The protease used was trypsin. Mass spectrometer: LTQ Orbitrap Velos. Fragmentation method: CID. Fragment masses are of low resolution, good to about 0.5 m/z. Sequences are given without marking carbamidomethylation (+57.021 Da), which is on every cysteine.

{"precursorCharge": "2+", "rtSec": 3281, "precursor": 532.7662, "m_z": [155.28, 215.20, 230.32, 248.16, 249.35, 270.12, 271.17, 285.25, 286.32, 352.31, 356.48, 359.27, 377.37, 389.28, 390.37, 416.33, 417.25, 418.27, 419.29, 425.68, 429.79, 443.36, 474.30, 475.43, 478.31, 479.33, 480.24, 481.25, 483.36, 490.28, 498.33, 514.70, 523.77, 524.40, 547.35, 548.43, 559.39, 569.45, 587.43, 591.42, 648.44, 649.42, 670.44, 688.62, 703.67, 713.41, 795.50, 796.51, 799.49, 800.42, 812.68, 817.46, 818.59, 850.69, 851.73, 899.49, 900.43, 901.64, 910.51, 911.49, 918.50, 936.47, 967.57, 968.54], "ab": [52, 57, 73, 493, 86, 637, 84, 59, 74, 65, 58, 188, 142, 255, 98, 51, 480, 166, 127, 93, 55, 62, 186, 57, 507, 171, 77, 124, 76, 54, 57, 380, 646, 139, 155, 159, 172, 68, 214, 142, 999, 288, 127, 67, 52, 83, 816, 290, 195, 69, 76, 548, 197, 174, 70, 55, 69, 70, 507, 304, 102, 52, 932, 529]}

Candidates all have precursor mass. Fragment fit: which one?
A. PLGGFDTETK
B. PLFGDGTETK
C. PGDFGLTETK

C, that is, PGDFGLTETK.

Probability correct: 99%
Fragment ions: 155.28 (b2), 248.16 (y2), 270.12 (b3), 359.27 (y3-H2O), 377.37 (y3), 389.28 (a4), 417.25 (b4), 418.27 (b4 13C), 474.30 (b5), 475.43 (b5 13C), 478.31 (y4), 479.33 (y4 13C), 523.77 (p-H2O++), 559.39 (a6), 569.45 (b6-H2O), 587.43 (b6), 591.42 (y5), 648.44 (y6), 649.42 (y6 13C), 670.44 (b7-H2O), 795.50 (y7), 796.51 (y7 13C), 799.49 (b8-H2O), 817.46 (b8), 818.59 (b8 13C), 900.43 (b9-H2O), 910.51 (y8), 911.49 (y8 13C), 918.50 (b9), 967.57 (y9), 968.54 (y9 13C)